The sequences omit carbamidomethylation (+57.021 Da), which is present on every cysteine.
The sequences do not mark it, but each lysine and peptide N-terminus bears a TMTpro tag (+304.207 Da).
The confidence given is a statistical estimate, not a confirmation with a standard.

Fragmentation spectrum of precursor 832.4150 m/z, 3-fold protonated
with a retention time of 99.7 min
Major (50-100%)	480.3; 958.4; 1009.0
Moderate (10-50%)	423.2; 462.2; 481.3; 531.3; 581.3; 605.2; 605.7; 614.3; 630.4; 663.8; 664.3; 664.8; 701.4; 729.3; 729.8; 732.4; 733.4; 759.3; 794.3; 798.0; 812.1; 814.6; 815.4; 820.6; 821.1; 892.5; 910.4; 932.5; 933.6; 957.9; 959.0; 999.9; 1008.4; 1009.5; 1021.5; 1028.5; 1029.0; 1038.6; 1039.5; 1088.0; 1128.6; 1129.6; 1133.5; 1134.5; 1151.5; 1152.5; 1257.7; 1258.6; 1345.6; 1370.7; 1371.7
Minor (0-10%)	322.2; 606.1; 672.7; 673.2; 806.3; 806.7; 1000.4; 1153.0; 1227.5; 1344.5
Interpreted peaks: y(2) at 322.2, y(3) at 423.2, y(4) at 480.3, y(5) at 581.3, y(9) at 1038.6, y(10) at 1151.5, b(5) at 910.4, b(9) at 1344.5, b(9)++ at 673.2, b(10)++ at 729.8, b(11)++ at 794.3, b(14)++ at 958.4, b(15)++ at 1009.0, b(17)++ at 1088.0, y(4)-H2O at 462.2, b(8)-H2O at 1227.5, b(9)-H2O++ at 663.8, y(18)-H2O++ or y(9)-NH3 at 1021.5, y(4) isotope at 481.3
Proposed peptides:
  MTEEDFTSVLETNLTGTFR	fairly high
PTMs: only the fixed ones | Theoretical neutral mass: 2494.2222 Da | Error: +0.4 ppm | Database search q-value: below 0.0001 | Protein's organism: Streptomyces formicae | Neutral mass: 2494.223 Da

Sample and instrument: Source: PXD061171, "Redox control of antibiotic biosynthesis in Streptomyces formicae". Species: Streptomyces formicae. Conditions of this sample: material: whole-cell biomass; medium: SFM agar; time: 5 days growth. Peptides were produced with trypsin as the protease. The fragmentation method was CID, and the measurements were made on Orbitrap Eclipse. Fragment m/z values are accurate only to about 0.5.